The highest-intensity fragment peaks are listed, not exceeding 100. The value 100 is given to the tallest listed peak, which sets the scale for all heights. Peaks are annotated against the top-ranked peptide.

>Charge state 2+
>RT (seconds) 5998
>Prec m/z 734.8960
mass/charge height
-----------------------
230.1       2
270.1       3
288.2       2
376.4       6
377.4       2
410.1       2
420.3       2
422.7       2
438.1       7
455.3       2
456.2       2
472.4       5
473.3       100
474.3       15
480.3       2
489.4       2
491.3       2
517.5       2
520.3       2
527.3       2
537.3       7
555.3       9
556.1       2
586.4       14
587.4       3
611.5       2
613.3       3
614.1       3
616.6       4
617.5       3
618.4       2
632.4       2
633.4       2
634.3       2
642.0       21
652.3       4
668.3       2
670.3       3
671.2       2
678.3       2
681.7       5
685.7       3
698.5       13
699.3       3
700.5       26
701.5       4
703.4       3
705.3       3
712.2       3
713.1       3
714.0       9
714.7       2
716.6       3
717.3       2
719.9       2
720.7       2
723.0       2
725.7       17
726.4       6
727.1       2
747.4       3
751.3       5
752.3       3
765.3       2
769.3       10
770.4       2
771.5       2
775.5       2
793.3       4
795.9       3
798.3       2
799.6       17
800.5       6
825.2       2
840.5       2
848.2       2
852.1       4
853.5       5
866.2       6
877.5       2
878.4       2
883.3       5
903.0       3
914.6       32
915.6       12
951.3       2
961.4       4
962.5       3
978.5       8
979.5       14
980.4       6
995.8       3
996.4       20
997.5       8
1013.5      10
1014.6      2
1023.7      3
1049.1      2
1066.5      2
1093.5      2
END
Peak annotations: 376.4 y_1, 377.4 y_1 13C, 438.1 b_5-H2O, 473.3 y_2, 474.3 y_2 13C, 527.3 a_6, 537.3 b_6-H2O, 555.3 b_6, 556.1 b_6 13C, 586.4 y_3, 587.4 y_3 13C, 642.0 y_10^2+, 652.3 b_7-H2O, 670.3 b_7, 700.5 y_4, 701.5 y_4 13C, 725.7 parent-H2O^2+, 751.3 b_8-H2O, 752.3 b_8-H2O 13C, 769.3 b_8, 770.4 b_8 13C, 799.6 y_5, 800.5 y_5 13C, 883.3 b_9, 914.6 y_6, 915.6 y_6 13C, 978.5 b_10-H2O, 979.5 b_10-NH3, 980.4 b_10-NH3 13C, 996.4 b_10, 997.5 b_10 13C, 1013.5 y_7, 1014.6 y_7 13C, 1093.5 b_11
Best candidate: GEGPDVDVNLPK[+229.1629]
Reliability: 99%
Precursor error: +0.2 ppm
Share of listed intensity explained: 68%
Cleavages seen: 8 of 11
From protein: Neuroblast differentiation-associated protein AHNAK (AHNAK, Q09666)
Protein's organism: Homo sapiens
Neutral mass: 1467.777 Da
Stretches of unproven order: G1-E2, G3-D5

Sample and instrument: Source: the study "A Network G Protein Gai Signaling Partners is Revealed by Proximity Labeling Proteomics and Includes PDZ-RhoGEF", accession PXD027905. Sample from Homo sapiens. The proteins underwent trypsin digestion. These are CID spectra acquired on Orbitrap Fusion. Fragment m/z values are accurate only to about 0.5.